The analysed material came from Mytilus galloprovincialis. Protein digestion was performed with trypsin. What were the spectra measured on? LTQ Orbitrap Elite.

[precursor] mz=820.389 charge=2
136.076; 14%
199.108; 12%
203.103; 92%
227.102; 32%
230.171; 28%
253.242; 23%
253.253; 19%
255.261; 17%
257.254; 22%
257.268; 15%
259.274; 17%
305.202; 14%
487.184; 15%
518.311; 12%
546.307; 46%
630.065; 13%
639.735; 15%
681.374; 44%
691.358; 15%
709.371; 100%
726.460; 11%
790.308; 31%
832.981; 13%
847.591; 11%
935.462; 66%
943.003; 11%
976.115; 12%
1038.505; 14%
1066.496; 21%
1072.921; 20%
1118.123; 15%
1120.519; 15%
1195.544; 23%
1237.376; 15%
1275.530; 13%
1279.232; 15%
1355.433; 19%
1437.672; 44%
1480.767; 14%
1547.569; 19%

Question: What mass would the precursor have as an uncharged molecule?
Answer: With 1.00728 as the proton mass, (m/z − 1.00728) × 2 = 1638.763 Da.

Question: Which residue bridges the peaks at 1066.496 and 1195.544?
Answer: A gap of 129.048 fits glutamate (E), residue mass 129.043.

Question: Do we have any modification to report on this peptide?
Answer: Yes, the peptide carries a TMT 6/10/11-plex tag on the N-terminus.

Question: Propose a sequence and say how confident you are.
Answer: (tmt)-GTGTYPEMEIEPS (99%)

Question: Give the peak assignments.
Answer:
Y immonium: 136.08
int PE-CO: 199.11
y2: 203.10
int PE: 227.10
tag ion: 230.17
int PEME: 487.18
a4: 518.31
b4: 546.31
a5: 681.37
b5-H2O: 691.36
b5: 709.37
b7: 935.46
a8: 1038.51
b8: 1066.50
b9: 1195.54
b11: 1437.67